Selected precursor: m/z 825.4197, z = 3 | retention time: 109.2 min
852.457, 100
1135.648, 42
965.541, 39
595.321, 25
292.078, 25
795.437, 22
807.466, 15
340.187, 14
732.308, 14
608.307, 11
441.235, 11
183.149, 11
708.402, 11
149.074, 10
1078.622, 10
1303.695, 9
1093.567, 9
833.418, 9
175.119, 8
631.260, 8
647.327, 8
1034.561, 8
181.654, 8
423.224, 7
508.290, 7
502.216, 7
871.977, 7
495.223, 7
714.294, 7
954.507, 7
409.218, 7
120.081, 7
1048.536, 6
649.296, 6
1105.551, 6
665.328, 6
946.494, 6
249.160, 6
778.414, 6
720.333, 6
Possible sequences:
1) MC(cam)PIETPEGPNIGLIGSLSVYAR	50%
2) MC(cam)PIETPEGPNIGLLGSLSVYAR	50%
Annotation (first sequence): 175.119 y(1); 292.078 b(2); 340.187 internal PIE; 409.218 y(3); 441.235 internal PIET; 495.223 internal PEGPN; 502.216 b(4); 508.290 y(4); 595.321 y(5); 608.307 internal PEGPNI; 631.260 b(5); 708.402 y(6); 714.294 b(6)-H2O; 732.308 b(6); 778.414 y(7)-NH3; 795.437 y(7); 852.457 y(8); 871.977 y(17)²⁺; 965.541 y(9); 1034.561 y(20)-H2O²⁺; 1078.622 y(10); 1135.648 y(11)

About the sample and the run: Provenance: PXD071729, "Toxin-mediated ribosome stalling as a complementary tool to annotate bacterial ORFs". Sample species: Mycobacterium tuberculosis H37Rv. Protease used: trypsin. Mass spectrometer used: Orbitrap Eclipse.